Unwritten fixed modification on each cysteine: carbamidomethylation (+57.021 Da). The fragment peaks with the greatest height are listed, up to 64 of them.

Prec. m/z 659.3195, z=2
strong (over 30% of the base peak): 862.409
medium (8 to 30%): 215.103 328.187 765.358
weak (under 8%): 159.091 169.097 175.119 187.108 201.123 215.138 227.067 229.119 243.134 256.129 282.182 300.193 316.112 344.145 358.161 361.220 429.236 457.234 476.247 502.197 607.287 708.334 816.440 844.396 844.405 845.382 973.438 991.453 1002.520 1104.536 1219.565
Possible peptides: {"[+42.0106]-SDAWEEIQAVK": "60%"}
Observed mass: 1316.624 Da
Peak assignments: 816.440 y7, 1002.520 y8, 316.112 b3, 502.197 b4, 300.193 y3-NH3, 227.067 b2-H2O, 159.091 imm(W)

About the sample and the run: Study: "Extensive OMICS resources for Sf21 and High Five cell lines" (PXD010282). Species in the dataset: Spodoptera frugiperda and Trichoplusia ni. Sample conditions: strain: High Five; material: cells; extract: tryptic peptides, high pH reversed-phase prefractionated; method: MaxQuant Andromeda peak list, HCD FTMS. The peptides result from digestion with trypsin. Processing: isotope clusters collapsed and converted to charge 1; other peaks left as measured.